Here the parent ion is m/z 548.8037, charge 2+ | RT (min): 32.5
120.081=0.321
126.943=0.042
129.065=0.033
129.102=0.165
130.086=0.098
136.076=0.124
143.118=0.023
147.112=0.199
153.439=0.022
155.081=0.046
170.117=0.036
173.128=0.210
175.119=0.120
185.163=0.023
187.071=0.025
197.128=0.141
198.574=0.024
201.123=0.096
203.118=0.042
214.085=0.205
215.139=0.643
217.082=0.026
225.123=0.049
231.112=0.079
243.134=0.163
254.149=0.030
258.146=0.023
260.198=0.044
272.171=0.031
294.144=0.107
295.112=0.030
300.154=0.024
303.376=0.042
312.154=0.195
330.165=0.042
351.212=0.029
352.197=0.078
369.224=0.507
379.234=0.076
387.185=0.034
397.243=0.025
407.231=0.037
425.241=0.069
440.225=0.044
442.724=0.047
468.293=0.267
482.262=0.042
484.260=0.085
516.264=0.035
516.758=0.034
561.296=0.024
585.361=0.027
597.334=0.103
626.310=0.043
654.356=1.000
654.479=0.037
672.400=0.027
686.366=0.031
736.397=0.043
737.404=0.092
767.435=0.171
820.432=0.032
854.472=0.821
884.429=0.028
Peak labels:
175.119 y_1 +R
272.171 y_2 +P
369.224 y_3 +P
468.293 y_4 +V
597.334 y_5 +E
654.356 y_6 +G
767.435 y_7 +L
854.472 y_8 +S
243.134 b_2 +EI
330.165 b_3 +S
351.212 y_3-H2O
352.197 y_3-NH3
225.123 b_2-H2O
312.154 b_3-H2O
425.241 b_4-H2O
482.262 b_5-H2O
215.139 a_2
173.128 internal IS-CO
187.071 internal GE
197.128 internal VP
201.123 internal IS
258.146 internal SLG
300.154 internal LGE
387.185 internal SLGE
Leading candidate: EISLGEVPPR [99%]
Modified residues: none
Intensity explained: 66%
Cleavages seen: 8 of 9
Order not shown by the fragments: E1-I2

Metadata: Cleavage enzyme: trypsin. Fragmented using HCD.